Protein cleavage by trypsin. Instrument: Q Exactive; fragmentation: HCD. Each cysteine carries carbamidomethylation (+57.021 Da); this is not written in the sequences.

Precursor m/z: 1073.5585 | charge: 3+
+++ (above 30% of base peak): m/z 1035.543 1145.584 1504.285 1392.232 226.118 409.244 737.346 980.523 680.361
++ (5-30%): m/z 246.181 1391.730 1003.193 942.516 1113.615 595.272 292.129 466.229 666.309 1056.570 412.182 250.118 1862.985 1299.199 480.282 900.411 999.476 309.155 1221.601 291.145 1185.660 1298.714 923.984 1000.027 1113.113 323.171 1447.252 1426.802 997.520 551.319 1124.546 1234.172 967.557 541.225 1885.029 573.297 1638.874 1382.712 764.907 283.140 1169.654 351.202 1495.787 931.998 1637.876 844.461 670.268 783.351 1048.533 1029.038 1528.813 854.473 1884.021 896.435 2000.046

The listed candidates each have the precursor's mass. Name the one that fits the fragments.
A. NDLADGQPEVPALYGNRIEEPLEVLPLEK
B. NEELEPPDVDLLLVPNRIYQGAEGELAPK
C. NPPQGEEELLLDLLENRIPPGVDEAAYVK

NPPQGEEELLLDLLENRIPPGVDEAAYVK, choice C. Counting the matched b and y ions gives 0 for A, 1 for B and 20 for C.

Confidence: very strong, 99%
Peak identities: 226.118 internal PQ, 246.181 y2, 283.140 internal PQG, 291.145 b3-H2O, 292.129 b3-NH3, 309.155 b3, 323.171 internal PPQ, 351.202 internal PPGV, 409.244 y3, 412.182 internal PQGE, 466.229 internal PPGVD, 480.282 y4, 541.225 internal PQGEE, 551.319 y5, 573.297 y11^2, 595.272 internal PPGVDE, 670.268 internal PQGEEE, 680.361 y6, 764.907 y14^2, 942.516 y17^2, 1000.027 y18^2, 1003.193 y27^3, 1029.038 b18-NH3^2, 1035.543 y28^3, 1048.533 y10, 1056.570 y19^2, 1113.113 y20^2, 1113.615 y20^2+i, 1145.584 y11, 1169.654 y21^2, 1234.172 y22^2, 1382.712 y25-H2O^2, 1391.730 y25^2, 1392.232 y25^2+i, 1447.252 y26-NH3^2, 1504.285 y27^2, 1528.813 y14, 1884.021 y17, 1885.029 y17+i